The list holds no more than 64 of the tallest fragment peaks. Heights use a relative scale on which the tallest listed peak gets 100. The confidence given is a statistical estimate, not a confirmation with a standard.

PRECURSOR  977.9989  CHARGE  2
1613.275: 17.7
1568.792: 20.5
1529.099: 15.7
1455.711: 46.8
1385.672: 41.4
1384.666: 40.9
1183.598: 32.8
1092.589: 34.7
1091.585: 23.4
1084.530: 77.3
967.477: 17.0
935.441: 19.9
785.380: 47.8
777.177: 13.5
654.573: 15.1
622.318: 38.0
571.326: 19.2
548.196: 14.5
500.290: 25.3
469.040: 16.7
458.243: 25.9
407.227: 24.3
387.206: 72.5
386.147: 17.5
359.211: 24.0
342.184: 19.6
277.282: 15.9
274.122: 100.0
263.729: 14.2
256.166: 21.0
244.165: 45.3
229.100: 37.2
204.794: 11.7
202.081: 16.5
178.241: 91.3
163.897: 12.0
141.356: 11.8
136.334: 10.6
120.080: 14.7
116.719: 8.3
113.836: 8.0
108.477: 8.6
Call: AAMLLASNVGEIYTNYPK (firm, 99%)
Elemental formula: C88H139N21O27S | Calculated mass: 1953.9870 Da | Error: -1.9 ppm | Explained intensity: 57% | Backbone bonds with an ion: 10 of 17 | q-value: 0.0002 | Measured neutral mass: 1953.983 Da
Labelled peaks:
  202.081 int. SN
  244.165 y2
  274.122 b3
  359.211 a4
  387.206 b4
  407.227 y3
  500.290 b5
  571.326 b6
  622.318 y5
  785.380 y6
  1084.530 y9
  1183.598 y10
  1384.666 y12
  1385.672 y12 iso1
  1455.711 y13
  1568.792 y14

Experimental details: In terms of species, the sample is from Prevotella intermedia ATCC 25611 = DSM 20706. Experimental condition: strain: ATCC 25611; medium: brain-heart infusion and tryptic soy broth with hemin, vitamin K and cysteine; time: 24 h growth. Proteins were proteolysed with trypsin. Peptides were fragmented with HCD and the spectra were recorded on Orbitrap Fusion Lumos.